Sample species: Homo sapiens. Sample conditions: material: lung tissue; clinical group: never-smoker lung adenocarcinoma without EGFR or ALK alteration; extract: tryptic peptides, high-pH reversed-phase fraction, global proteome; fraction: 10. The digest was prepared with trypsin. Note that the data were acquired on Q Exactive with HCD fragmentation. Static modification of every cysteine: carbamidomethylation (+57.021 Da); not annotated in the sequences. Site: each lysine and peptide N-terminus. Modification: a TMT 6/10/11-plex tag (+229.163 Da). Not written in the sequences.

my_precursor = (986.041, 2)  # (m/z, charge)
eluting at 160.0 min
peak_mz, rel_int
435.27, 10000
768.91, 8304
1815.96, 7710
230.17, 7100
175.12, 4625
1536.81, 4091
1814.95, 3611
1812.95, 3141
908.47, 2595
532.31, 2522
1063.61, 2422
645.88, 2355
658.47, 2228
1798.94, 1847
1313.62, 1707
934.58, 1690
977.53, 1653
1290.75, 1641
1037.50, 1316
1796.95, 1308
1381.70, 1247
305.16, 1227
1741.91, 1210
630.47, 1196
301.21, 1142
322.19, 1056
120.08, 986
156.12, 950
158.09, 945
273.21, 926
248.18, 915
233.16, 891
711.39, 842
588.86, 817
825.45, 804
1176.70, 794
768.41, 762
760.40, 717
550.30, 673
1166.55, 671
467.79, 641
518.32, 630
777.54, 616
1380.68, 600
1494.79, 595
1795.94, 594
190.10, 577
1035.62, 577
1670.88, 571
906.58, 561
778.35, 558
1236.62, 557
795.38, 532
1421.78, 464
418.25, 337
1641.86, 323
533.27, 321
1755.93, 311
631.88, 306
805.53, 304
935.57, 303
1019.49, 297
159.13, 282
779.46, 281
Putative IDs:
- AKFEELNMDLFR [0.99]
Modified residues: only the fixed ones | Elemental formula: C84[13C]8H145N19[15N]2O24S | Calculated mass: 1970.0701 Da | Bonds covered: 11 of 11 | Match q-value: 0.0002 | Taxon: Homo sapiens | Neutral mass: 1970.067 Da | Residues the ladder does not order: none
Fragment matches: {"imm(F)": 120.08, "y1-NH3": 158.09, "y1": 175.12, "tag ion": 230.17, "a1": 273.21, "b1": 301.21, "y2-NH3": 305.16, "y2": 322.19, "y3-NH3": 418.25, "y3": 435.27, "y4-NH3": 533.27, "y4": 550.30, "b6^2": 588.86, "a2": 630.47, "b7^2": 645.88, "b2": 658.47, "b8^2": 711.39, "b9-NH3^2": 760.40, "b9^2": 768.91, "a3": 777.54, "y6-NH3": 778.35, "y6": 795.38, "b3": 805.53, "b10^2": 825.45, "a4": 906.58, "y7": 908.47, "b4": 934.58, "precursor-NH3^2": 977.53, "y8-H2O": 1019.49, "a5": 1035.62, "y8": 1037.50, "b5": 1063.61, "y9": 1166.55, "b6": 1176.70, "b7": 1290.75, "y10": 1313.62, "b8": 1421.78, "b9": 1536.81, "y11": 1670.88, "b11": 1796.95}